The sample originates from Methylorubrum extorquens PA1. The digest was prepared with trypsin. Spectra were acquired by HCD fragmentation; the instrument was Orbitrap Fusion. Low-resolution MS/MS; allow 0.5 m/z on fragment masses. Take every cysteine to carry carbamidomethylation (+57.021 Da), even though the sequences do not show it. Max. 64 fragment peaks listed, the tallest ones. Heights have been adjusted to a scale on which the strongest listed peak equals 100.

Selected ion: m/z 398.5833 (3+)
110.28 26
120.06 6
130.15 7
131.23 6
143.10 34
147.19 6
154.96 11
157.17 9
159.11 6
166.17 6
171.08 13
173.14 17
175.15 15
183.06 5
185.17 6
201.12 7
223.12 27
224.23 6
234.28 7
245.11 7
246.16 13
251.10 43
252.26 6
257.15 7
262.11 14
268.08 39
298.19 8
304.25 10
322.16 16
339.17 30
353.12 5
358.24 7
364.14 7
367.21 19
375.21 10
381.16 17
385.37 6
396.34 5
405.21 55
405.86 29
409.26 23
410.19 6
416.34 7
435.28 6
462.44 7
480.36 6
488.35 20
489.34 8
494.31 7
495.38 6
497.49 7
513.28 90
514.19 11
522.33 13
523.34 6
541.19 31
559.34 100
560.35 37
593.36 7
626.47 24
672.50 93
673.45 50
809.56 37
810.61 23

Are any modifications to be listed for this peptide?
No, there is none to report.

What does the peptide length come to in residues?
The peptide has 11 residues.

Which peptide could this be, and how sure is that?
ISAIHLAILSR
Assignment confidence: 99%

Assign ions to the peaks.
- 157.17: y1-H2O
- 173.14: a2
- 175.15: y1
- 183.06: b2-H2O
- 201.12: b2
- 262.11: y2
- 358.24: y3-NH3
- 367.21: b4-H2O
- 375.21: y3
- 385.37: b4
- 405.21: y7++
- 488.35: y4
- 489.34: y4 M+1
- 497.49: y9++
- 522.33: b5
- 523.34: b5 M+1
- 541.19: y10++
- 559.34: y5
- 560.35: y5 M+1
- 672.50: y6
- 673.45: y6 M+1
- 809.56: y7
- 810.61: y7 M+1

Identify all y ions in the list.
y1, y2, y3, y4, y5, y6, y7, y9 and y10.

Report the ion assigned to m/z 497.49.
Peak m/z 497.49 -> y9++: the last 9 residues (AIHLAILSR), charge 2+.

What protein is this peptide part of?
Transcriptional regulator (BK022_20170, A0A1S1P221), residues 52 to 62; the same sequence is also encoded elsewhere (other genes: 1).